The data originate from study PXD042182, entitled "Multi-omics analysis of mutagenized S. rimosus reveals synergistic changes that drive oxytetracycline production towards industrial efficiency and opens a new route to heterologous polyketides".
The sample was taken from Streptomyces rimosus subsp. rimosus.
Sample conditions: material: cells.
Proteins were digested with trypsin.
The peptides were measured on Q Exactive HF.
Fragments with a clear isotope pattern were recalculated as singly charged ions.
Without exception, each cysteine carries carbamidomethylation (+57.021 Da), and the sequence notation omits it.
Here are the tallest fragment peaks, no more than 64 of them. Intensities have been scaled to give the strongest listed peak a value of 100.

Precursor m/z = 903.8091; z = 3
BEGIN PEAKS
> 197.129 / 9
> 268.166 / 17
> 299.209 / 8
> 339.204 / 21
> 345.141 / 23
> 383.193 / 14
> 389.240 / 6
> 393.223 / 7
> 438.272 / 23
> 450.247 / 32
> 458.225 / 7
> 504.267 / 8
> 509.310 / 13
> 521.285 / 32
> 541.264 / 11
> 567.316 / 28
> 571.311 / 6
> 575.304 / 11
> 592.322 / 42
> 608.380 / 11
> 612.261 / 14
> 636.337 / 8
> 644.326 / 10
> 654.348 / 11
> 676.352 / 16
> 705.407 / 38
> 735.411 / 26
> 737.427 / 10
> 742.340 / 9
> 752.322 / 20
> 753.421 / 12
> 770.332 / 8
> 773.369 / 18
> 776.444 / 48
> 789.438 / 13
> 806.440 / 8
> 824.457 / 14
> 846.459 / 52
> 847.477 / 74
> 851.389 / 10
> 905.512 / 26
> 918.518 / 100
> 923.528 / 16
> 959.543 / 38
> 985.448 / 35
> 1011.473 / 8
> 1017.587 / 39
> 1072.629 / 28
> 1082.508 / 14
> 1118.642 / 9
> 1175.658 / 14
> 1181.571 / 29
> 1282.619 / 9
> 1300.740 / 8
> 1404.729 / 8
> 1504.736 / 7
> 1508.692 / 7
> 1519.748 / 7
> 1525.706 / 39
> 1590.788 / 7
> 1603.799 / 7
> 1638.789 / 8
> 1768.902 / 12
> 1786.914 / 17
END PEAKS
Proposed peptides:
1. AVPGLAVESVPVADGGDGTVAAALAAGFAR (confidence 99%)
Modified residues: none; Calculated monoisotopic mass: 2708.4133 Da; Precursor error: -2.9 ppm; Intensity explained: 56%; Neutral mass: 2708.405 Da
Marked peaks: y3+ 393.223, y4+ 450.247, y5+ 521.285, y6+ 592.322, y7+ 705.407, y8+ 776.444, y9+ 847.477, y10+ 918.518, y11+ 1017.587, y12+ 1118.642, y13+ 1175.658, y16+ 1404.729, y17+ 1519.748, y18+ 1590.788, y20+ 1786.914, b3+ 268.166, b5+ 438.272, b6+ 509.310, b7+ 608.380, b8+ 737.427, b9+ 824.457, b10+ 923.528, y20-H2O+ 1768.902, b9-H2O+ 806.440, b10-H2O+ 905.512, int(VP) 197.129, int(PGLA) 339.204, int(PVAD) 383.193, int(PGLAVE) 567.316